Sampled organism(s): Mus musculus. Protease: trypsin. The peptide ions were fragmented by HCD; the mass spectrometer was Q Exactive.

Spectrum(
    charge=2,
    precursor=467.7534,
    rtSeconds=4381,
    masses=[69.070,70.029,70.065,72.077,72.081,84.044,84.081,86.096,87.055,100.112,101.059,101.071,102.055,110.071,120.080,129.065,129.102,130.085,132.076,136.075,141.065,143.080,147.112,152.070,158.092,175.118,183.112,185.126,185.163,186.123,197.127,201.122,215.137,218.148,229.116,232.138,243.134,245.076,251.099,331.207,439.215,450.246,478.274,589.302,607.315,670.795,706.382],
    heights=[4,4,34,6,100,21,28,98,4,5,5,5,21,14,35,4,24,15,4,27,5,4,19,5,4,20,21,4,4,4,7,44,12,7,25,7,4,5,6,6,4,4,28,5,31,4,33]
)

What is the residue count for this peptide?
Number of residues: 8.

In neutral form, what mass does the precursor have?
933.492 Da, found by subtracting 1.00728 from the m/z and multiplying the difference by 2.

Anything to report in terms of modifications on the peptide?
No reportable modification.

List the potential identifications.
1) EVVEFVGR (99%)

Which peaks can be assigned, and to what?
72.081 V immonium, 84.044 E-18 immonium, 102.055 a1, 120.080 F immonium, 158.092 y1-17, 175.118 y1, 201.122 a2, 229.116 b2, 232.138 y2, 331.207 y3, 439.215 b4-18, 478.274 y4, 589.302 y5-18, 607.315 y5, 706.382 y6

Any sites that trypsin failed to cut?
Count: 0.